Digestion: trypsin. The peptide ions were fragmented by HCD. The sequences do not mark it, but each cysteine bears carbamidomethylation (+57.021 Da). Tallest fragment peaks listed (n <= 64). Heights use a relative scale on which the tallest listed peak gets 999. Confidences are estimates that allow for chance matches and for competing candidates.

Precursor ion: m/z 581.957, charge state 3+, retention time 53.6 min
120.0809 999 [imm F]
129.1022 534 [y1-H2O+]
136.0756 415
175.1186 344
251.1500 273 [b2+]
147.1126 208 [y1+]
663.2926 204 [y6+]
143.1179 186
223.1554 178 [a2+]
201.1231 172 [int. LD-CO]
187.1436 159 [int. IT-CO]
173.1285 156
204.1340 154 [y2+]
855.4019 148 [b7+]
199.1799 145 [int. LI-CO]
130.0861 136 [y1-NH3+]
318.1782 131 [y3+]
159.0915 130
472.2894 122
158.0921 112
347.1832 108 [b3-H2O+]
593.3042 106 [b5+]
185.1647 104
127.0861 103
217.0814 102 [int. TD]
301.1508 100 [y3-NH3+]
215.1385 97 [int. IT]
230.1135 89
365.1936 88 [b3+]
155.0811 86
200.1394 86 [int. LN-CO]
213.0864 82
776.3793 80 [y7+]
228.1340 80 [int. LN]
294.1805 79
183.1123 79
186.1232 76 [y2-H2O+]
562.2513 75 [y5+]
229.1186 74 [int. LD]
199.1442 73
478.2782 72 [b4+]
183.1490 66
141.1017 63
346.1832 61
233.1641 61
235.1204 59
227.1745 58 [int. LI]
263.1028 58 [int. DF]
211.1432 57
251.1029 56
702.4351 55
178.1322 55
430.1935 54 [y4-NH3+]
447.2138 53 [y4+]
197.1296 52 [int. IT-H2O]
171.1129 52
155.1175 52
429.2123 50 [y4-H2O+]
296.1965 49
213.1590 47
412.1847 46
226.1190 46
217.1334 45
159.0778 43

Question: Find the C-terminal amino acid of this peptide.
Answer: K = lysine.

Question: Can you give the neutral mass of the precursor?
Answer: It is 1742.849 Da, since (m/z − 1.00728) × 3 gives that value.

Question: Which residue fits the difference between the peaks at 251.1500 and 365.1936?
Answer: The match is asparagine (N): gap 114.0436, residue mass 114.0429.

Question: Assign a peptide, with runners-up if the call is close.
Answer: HLNLDFDLITDENGK (0.99)

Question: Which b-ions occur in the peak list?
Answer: b2, b3, b4, b5 and b7.